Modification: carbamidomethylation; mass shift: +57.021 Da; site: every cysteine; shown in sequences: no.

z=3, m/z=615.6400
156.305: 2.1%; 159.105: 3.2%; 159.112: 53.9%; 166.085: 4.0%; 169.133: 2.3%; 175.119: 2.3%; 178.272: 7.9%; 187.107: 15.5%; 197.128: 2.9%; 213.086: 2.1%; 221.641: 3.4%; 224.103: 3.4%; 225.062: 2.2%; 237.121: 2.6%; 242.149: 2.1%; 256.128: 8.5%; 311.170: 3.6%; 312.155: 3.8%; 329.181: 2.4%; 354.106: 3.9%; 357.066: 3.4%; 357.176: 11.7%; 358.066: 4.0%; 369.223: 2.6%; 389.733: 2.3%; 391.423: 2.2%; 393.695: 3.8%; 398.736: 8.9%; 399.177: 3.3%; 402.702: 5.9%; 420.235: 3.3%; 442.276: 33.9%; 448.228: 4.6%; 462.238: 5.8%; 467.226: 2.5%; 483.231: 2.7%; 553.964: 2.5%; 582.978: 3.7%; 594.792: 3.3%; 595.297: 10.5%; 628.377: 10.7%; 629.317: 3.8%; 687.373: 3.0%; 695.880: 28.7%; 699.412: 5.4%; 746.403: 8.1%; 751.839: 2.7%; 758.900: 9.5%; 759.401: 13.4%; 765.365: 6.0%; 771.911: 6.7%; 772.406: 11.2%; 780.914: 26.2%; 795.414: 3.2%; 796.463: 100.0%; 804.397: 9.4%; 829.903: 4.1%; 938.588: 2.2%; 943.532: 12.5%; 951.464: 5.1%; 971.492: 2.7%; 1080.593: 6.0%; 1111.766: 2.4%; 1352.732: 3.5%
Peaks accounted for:
796.46	y8
159.11	a2
442.28	y4
695.88	y13++
780.91	y15-H3PO4++
187.11	b2
943.53	y9
357.18	b4-H3PO4
628.38	y6
595.30	PVNHF internal
804.40	b8-H3PO4
398.74	y8++
256.13	b3-H3PO4
746.40	y14++
1080.59	y10
402.70	b8-H3PO4++
699.41	y7
951.46	b9-H3PO4
448.23	PVNH internal
829.90	y15++
354.11	b3
582.98	precursor-H3PO4+++
311.17	PVN internal
221.64	y4++
399.18	NHF internal
687.37	y13-NH3++
197.13	PV internal
169.13	PV-CO internal
175.12	y1
389.73	y8-H2O++
Candidates: {"SVS[+79.9663]TPVNHFPASVPGLR": "fairly high"}
PTMs: phosphorylation on S3
Monoisotopic mass: 1843.8982 Da
Explained intensity: 74%
Observed mass: 1843.898 Da
Order taken from the database: S1-V2, P5-N7, S12-V13, P14-L16

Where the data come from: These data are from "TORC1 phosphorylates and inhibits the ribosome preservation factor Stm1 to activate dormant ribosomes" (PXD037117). The study's record names Saccharomyces cerevisiae and Homo sapiens. Sample conditions: extract: phosphopeptides (Fe(III)-IMAC enrichment). The measurements were made on Orbitrap Fusion Lumos.